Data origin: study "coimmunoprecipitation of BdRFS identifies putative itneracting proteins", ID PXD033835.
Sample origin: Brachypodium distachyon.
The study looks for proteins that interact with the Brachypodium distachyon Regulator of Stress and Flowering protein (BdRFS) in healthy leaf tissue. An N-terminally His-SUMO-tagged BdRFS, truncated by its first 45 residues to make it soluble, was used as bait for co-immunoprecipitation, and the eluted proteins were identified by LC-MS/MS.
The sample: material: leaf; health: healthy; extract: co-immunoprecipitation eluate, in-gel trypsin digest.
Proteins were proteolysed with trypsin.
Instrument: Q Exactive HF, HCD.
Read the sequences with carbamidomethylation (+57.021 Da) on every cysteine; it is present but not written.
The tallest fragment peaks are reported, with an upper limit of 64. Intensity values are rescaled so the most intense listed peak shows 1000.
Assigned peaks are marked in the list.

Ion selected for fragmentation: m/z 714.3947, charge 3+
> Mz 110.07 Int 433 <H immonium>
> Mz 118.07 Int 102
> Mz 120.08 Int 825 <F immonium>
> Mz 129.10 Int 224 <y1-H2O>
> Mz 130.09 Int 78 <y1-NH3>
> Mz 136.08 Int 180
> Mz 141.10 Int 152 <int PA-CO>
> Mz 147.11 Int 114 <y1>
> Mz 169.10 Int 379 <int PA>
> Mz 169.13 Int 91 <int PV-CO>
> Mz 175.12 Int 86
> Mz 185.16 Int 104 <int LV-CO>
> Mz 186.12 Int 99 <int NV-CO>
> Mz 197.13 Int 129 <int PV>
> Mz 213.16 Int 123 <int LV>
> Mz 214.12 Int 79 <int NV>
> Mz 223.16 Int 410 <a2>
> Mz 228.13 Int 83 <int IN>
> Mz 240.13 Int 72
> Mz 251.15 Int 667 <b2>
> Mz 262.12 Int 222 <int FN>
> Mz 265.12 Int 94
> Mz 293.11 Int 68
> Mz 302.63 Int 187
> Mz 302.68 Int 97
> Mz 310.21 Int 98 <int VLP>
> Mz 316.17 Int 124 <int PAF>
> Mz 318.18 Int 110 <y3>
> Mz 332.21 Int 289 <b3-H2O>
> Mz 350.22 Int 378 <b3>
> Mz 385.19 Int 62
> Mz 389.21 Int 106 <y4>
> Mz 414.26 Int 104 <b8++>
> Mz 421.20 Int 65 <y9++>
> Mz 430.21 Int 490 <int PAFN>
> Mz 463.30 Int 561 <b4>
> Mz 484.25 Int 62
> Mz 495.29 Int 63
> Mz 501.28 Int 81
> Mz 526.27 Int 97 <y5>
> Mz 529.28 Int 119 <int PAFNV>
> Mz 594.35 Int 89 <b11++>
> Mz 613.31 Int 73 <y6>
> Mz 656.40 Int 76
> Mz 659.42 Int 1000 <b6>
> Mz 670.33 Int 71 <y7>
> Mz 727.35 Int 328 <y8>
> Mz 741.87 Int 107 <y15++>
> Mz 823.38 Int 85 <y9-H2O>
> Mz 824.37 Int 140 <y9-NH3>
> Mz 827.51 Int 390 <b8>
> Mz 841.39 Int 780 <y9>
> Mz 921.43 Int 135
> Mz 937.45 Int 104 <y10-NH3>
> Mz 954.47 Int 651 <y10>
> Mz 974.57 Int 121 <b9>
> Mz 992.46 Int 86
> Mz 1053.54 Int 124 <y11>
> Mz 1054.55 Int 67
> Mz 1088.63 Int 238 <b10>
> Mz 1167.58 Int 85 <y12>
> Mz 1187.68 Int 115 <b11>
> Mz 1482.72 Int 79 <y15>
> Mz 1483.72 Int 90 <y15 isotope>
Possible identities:
  HLVLPVPAFNVINGGSHAGNK - 0.99
Mods: none | Molecular formula: C97H153N29O26 | Theoretical neutral mass: 2140.1542 Da | Precursor error: +3.8 ppm | Intensity explained: 88% | Bond coverage: 16 of 20 | Stretches of unproven order: H1-L2, P5-V6, P7-A8, G19-N20